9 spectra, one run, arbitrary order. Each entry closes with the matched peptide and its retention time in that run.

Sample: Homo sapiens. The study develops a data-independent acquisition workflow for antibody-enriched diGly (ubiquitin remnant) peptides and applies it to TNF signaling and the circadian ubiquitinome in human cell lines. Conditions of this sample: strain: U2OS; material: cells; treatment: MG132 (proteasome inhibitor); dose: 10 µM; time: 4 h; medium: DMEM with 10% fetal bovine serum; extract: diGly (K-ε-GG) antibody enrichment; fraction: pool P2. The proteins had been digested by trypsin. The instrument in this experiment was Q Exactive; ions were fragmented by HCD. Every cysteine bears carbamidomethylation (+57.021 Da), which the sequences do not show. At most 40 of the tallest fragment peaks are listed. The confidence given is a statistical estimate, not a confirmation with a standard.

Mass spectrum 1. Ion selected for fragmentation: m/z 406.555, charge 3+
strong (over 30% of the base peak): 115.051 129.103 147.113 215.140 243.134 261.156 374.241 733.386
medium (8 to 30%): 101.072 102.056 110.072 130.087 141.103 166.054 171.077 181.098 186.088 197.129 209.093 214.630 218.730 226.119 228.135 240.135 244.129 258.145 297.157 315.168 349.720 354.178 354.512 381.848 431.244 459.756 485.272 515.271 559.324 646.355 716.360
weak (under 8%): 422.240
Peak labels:
y1 +K	147.11
y2 +N	261.16
y3 +L	374.24
y5 +GQ	559.32
y6 +S	646.36
y7 +S	733.39
b2 +LE	243.13
b3 +K[GG]	485.27
b6 +SSG	716.36
y1-H2O	129.10
y1-NH3	130.09
y2-NH3	244.13
y6-NH3^2+	315.17
a2	215.14
GQ internal	186.09
LN internal	228.14
imm Q	101.07
imm E	102.06
Putative peptide: LEK[GG]SSGQLNK - 99%
Elution time: 14.4 minutes

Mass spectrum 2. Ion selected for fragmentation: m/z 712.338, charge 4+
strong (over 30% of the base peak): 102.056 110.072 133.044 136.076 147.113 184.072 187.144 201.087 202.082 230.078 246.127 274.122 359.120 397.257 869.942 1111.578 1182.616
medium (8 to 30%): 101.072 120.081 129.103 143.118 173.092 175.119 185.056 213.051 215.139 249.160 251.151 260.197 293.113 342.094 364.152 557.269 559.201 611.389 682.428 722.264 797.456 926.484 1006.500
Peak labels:
y1 +K	147.11
y2 +L	260.20
y3 +H	397.26
y5 +TI	611.39
y6 +A	682.43
y7 +D	797.46
y10 +GEQ	1111.58
y11 +A	1182.62
y15^2+	869.94
y16^2+ +I	926.48
y17^2+ +C	1006.50
b2 +ND	230.08
b3 +E	359.12
b5 +AE	559.20
b6 +Y	722.26
y1-H2O	129.10
b2-NH3	213.05
b3-NH3	342.09
a2	202.08
AT internal	173.09
TI-CO internal	187.14
EA internal	201.09
TI internal	215.14
IC-CO internal	246.13
IH internal	251.15
IC internal	274.12
EY internal	293.11
AEY internal	364.15
AENK[GG] internal	557.27
imm Q	101.07
imm E	102.06
imm H	110.07
imm C(cam)	133.04
imm Y	136.08
Putative peptide: NDEAEYICIAENK[GG]AGEQDATIHLK - 99%
Elution time: 72.0 minutes

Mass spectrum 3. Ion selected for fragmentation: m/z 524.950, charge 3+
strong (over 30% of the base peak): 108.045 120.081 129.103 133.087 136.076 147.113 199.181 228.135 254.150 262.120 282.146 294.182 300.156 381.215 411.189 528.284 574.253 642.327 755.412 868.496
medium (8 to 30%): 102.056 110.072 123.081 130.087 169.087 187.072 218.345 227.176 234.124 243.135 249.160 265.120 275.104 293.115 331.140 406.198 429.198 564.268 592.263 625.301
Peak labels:
y1 +K	147.11
y2 +F	294.18
y3 +S	381.22
y4 +F	528.28
y5 +N	642.33
y6 +L	755.41
y7 +L	868.50
b2 +EG	187.07
b3 +I	300.16
b4 +E	429.20
b5 +Y	592.26
y1-H2O	129.10
y1-NH3	130.09
y5-NH3	625.30
b3-H2O	282.15
b4-H2O	411.19
b5-H2O	574.25
a1	102.06
a5	564.27
IL-CO internal	199.18
IL internal	227.18
LN internal	228.14
NF-CO internal	234.12
IE internal	243.14
NF internal	262.12
EY-CO internal	265.12
EY-H2O internal	275.10
EY internal	293.12
IEY internal	406.20
imm F	120.08
imm Y	136.08
Putative peptide: EGIEYILLNFSFK - 99%
Elution time: 104.1 minutes

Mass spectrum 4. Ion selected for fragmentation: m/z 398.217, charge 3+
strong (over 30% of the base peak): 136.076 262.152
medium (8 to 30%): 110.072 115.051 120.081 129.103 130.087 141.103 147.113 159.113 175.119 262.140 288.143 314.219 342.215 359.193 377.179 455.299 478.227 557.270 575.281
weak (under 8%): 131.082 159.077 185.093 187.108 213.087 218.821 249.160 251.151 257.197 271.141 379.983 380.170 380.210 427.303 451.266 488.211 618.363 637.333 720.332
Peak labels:
y1 +R	175.12
y2 +S	262.15
y3 +D	377.18
y4 +T	478.23
y5 +P	575.28
y5^2+	288.14
b2 +K[GG]V	342.22
b3 +I	455.30
b4 +Y	618.36
y5-H2O	557.27
y6-H2O	720.33
a2	314.22
a3	427.30
imm Y	136.08
Putative peptide: K[GG]VIYPTDSR - 99%
Elution time: 23.8 minutes

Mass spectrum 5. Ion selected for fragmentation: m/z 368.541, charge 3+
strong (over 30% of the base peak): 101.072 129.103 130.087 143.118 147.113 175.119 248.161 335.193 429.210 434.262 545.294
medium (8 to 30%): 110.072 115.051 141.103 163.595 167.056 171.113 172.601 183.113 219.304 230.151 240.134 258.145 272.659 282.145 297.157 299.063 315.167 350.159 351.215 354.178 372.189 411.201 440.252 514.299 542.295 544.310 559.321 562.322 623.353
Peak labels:
y1 +K	147.11
y2 +T	248.16
y3 +S	335.19
y4 +V	434.26
y5 +Q	562.32
b2 +K[GG]E	372.19
b3 +G	429.21
b4 +L	542.30
y1-H2O	129.10
y1-NH3	130.09
y2-H2O	230.15
y5-H2O	544.31
y5-NH3	545.29
y5-H2O^2+	272.66
b2-H2O	354.18
b3-H2O	411.20
a4	514.30
GL-CO internal	143.12
GL internal	171.11
QVS-H2O internal	297.16
QVS internal	315.17
imm Q	101.07
Putative peptide: K[GG]EGLQVSTK - 99%
Elution time: 17.5 minutes

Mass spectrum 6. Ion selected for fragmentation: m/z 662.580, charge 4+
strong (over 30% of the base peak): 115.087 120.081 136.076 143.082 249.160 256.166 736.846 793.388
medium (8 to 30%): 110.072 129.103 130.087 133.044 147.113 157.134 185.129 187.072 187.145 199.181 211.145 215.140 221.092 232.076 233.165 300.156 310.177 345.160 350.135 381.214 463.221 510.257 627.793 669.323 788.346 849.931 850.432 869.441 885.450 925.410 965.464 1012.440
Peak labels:
y1 +K	147.11
y2 +Y	310.18
y3 +A	381.21
y4 +E	510.26
y6 +YD	788.35
y7 +H	925.41
y8 +S	1012.44
y9^2+ +K[GG]	627.79
y11^2+ +FA	736.85
y12^2+ +L	793.39
y13^2+ +L	849.93
y14^2+ +A	885.45
y15^2+ +C	965.46
b2 +AA	143.08
b3 +L	256.17
y1-H2O	129.10
y1-NH3	130.09
a2	115.09
AL-CO internal	157.13
AL internal	185.13
GE internal	187.07
YG internal	221.09
CA internal	232.08
GEL internal	300.16
LCA internal	345.16
YGE internal	350.14
LYGE internal	463.22
imm H	110.07
imm F	120.08
imm C(cam)	133.04
imm Y	136.08
y13^2+ 13C	850.43
Putative peptide: AALYGELCALLFAK[GG]SHYDEAYK - 99%
Elution time: 88.0 minutes

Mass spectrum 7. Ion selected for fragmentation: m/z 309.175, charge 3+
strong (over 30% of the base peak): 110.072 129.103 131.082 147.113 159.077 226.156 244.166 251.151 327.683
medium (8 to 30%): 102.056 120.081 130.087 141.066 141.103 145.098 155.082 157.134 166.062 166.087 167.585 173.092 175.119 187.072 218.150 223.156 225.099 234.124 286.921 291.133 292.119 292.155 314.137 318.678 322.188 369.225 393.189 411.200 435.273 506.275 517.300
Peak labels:
y1 +K	147.11
y2 +P	244.17
y5 +SSV	517.30
y6^2+ +H	327.68
b2 +SA	159.08
y1-H2O	129.10
y1-NH3	130.09
y2-H2O	226.16
y6-H2O^2+	318.68
b2-H2O	141.07
a2	131.08
LH-CO internal	223.16
HS internal	225.10
LH internal	251.15
ALH internal	322.19
HSSV internal	411.20
imm H	110.07
Putative peptide: SALHSSVPK - 99%
Elution time: 15.4 minutes

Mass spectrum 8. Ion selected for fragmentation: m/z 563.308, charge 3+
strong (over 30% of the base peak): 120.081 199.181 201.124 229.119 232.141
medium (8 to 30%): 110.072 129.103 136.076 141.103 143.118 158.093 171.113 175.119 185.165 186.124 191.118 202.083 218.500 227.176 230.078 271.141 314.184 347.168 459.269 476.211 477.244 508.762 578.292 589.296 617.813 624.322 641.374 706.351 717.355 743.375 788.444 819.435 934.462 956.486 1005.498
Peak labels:
y1 +R	175.12
y4 +SSQ	477.24
y5 +T	578.29
y6 +Q	706.35
y7 +L	819.44
y8 +D	934.46
y9 +A	1005.50
y10^2+ +K[GG]	624.32
b2 +DI	229.12
y1-NH3	158.09
a2	201.12
Putative peptide: DILVK[GG]ADLQTSSQR - 99%
Elution time: 55.9 minutes

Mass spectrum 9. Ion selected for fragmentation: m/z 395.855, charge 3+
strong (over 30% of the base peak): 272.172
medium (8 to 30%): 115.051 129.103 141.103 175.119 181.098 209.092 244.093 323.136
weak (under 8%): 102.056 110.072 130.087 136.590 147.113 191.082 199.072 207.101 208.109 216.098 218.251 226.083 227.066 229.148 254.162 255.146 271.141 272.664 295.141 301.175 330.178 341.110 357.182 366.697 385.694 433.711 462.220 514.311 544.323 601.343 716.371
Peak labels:
y1 +R	175.12
y2 +P	272.17
y2^2+	136.59
y3 +K[GG]	514.31
y4 +S	601.34
y4^2+	301.18
y5 +D	716.37
y2-H2O	254.16
y2-NH3	255.15
b2-H2O	209.09
b3-H2O	323.14
a1	102.06
NE-CO internal	216.10
NE-H2O internal	226.08
NE internal	244.09
SK[GG] internal	330.18
Putative peptide: EPNEDSK[GG]PR - 98%
Elution time: 12.1 minutes